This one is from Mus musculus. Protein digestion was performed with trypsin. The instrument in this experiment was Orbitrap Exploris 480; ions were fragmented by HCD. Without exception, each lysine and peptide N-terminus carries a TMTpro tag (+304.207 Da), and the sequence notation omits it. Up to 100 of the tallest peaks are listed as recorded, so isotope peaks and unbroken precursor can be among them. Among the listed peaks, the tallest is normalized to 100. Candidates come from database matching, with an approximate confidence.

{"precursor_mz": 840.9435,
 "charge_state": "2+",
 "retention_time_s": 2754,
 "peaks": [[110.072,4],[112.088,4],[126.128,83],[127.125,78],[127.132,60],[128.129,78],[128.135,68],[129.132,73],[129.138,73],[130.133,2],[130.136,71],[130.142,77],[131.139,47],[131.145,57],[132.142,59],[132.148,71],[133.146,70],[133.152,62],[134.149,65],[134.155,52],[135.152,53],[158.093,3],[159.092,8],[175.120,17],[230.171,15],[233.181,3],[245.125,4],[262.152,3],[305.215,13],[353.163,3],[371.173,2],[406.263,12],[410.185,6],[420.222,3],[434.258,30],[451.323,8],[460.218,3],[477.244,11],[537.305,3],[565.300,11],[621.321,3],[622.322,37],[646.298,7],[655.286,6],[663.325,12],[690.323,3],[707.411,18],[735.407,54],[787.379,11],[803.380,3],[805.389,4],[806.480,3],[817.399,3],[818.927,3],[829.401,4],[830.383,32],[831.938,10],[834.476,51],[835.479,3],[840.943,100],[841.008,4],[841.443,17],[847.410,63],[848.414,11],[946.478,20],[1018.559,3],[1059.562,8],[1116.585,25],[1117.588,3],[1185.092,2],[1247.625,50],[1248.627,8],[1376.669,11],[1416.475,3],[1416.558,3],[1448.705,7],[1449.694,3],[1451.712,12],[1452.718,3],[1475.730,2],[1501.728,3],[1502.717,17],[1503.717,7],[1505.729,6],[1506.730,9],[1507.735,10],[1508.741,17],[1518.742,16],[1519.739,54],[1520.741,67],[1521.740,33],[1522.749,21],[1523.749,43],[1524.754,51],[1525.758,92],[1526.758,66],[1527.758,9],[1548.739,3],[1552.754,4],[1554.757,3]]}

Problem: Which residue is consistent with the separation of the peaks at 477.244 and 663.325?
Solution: The match is tryptophan (W): gap 186.081, residue mass 186.079.

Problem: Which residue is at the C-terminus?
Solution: Arginine, written R.

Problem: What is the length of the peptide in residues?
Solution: 13 residues in total.

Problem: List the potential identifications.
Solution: EMGIVPSWGGTSR, very high

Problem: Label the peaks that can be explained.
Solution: 840.943 prec^2+, 126.128 tag reporter, 128.129 tag reporter, 127.125 tag reporter, 130.142 tag reporter, 129.132 tag reporter, 129.138 tag reporter, 132.148 tag reporter, 130.136 tag reporter, 133.146 tag reporter, 128.135 tag reporter, 134.149 tag reporter, 847.410 y8, 133.152 tag reporter, 127.132 tag reporter, 132.142 tag reporter, 131.145 tag reporter, 735.407 b4, 135.152 tag reporter, 134.155 tag reporter, 834.476 b5, 1247.625 y12, 131.139 tag reporter, 622.322 b3, 830.383 y8-NH3, 434.258 b1, 1116.585 y11, 946.478 y9, 707.411 a4, 841.443 prec^2+ iso1, 175.120 y1, 305.215 intact tag, 406.263 a1, 663.325 y6, 477.244 y5, 848.414 y8 iso1, 565.300 b2, 831.938 prec-H2O^2+, 1248.627 y12 iso1, 159.092 W immonium, 1059.562 y10, 646.298 y6-NH3, 829.401 y8-H2O, 245.125 y2-NH3, 112.088 R-NH3 immonium, 806.480 a5, 1117.588 y11 iso1, 835.479 b5 iso1, 158.093 y1-NH3, 460.218 y5-NH3, 420.222 y4, 1018.559 b7, 353.163 internal-PSW-H2O, 537.305 a2, 262.152 y2, 130.133 tag reporter, 371.173 internal-PSW

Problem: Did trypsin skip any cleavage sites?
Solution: None present.